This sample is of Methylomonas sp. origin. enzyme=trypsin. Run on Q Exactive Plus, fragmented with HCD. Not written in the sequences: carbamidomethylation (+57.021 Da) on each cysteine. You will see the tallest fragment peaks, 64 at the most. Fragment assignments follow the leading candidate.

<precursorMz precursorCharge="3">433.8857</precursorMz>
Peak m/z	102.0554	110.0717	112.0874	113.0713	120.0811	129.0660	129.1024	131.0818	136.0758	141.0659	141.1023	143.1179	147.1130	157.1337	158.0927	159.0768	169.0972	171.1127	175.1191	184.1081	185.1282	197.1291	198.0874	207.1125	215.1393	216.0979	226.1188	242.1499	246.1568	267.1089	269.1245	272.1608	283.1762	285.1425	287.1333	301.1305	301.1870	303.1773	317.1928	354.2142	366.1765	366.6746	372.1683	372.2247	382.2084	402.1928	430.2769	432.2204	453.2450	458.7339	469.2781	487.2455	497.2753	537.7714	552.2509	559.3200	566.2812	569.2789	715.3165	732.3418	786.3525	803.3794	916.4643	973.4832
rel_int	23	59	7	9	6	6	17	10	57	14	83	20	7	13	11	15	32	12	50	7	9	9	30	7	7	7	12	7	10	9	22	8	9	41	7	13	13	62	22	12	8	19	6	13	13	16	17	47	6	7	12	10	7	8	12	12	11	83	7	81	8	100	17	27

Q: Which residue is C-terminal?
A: R (arginine).

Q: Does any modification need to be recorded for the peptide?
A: No.

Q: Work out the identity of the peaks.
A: y1 +R 175.12, y2 +Q 303.18, y3 +E 432.22, y4 +H 569.28, y4++ 285.14, y5 +Y 732.34, y5++ 366.67, y6 +A 803.38, y6++ 402.19, y7 +L 916.46, y7++ 458.73, y8 +G 973.48, y8++ 487.25, y9++ +T 537.77, y10++ +G 566.28, b2 +PA 169.10, b3 +G 226.12, b6 +TGL 497.28, y1-NH3 158.09, y4-NH3 552.25, y5-NH3 715.32, y6-NH3 786.35, b5-H2O 366.18, a2 141.10, a6 469.28, int(AG) 129.07, int(GT-CO) 131.08, int(GT-H2O) 141.07, int(GL-CO) 143.12, int(LA-CO) 157.13, int(GT) 159.08, int(GL) 171.11, int(LA) 185.13, int(GTG-H2O) 198.09, int(GTG) 216.10, int(GLA) 242.15, int(HE) 267.11, int(TGL) 272.16, int(AGTG) 287.13, int(YH) 301.13, int(AYH) 372.17, E immonium 102.06, H immonium 110.07, R-NH3 immonium 112.09, Y immonium 136.08

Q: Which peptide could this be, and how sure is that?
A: {"PAGTGLAYHEQR": 0.99}

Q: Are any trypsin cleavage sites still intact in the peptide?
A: Zero missed sites.

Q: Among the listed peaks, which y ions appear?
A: y1, y2, y3, y4, y5, y6, y7, y8, y9 and y10.

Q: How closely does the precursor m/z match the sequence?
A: Theory gives m/z 433.8862; the error is then -1.1 ppm.